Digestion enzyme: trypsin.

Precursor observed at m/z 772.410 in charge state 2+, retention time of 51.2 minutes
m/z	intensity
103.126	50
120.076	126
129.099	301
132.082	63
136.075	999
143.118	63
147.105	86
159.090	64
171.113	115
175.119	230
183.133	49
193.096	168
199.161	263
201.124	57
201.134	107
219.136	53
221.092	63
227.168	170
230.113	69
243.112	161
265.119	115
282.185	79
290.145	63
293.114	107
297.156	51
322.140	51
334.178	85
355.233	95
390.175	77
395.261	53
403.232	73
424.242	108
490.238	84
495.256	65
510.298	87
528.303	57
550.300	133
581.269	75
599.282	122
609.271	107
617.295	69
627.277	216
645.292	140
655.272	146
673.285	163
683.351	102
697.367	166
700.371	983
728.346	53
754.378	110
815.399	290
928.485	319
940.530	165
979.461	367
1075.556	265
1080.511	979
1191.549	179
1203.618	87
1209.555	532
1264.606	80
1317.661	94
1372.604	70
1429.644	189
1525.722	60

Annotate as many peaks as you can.
175.119 is y1, 490.238 is y4, 700.371 is y6, 815.399 is y7, 928.485 is y8, 1075.556 is y9, 1203.618 is y10, 1317.661 is y11, 683.351 is y6-NH3, 390.175 is int NQF

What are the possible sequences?
LLNQFLDPISNNR - 0.99

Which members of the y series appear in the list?
y1, y4, y6, y7, y8, y9, y10 and y11.

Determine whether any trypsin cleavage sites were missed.
It has none.

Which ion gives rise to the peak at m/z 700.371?
The identity of the m/z 700.371 peak is y6: the last 6 residues (PISNNR), charge 1+.